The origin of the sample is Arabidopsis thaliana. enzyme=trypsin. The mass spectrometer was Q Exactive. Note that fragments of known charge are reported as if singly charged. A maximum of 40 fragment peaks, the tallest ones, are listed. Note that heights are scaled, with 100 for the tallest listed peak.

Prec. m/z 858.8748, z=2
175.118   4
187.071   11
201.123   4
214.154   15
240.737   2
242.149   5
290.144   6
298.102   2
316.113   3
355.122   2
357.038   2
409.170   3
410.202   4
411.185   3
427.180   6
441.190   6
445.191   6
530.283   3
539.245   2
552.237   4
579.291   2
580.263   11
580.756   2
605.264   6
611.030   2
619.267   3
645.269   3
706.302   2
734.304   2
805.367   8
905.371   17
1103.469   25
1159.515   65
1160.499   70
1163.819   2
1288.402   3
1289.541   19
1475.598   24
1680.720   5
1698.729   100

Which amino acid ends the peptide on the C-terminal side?
Residue: arginine (R).

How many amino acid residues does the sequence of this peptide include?
Length: 15 residues.

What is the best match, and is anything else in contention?
QLGEEGPTGNEWEDR (near certain)

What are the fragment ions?
1160.499: y10
1103.469: y9
1475.598: y13
1289.541: y11
905.371: y7
214.154: a2
187.071: internal-GE
605.264: y4
290.144: y2
242.149: b2
175.118: y1
552.237: y9++
410.202: b4-H2O
316.113: internal-GEE
645.269: y11++
411.185: b4-NH3
734.304: y5
539.245: b5-H2O
298.102: internal-GEE-H2O

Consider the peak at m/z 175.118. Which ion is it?
The annotation at m/z 175.118 is y1, which stands for the last residue (R), charge 1+.

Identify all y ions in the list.
y1, y2, y4, y5, y7, y9, y10, y11 and y13.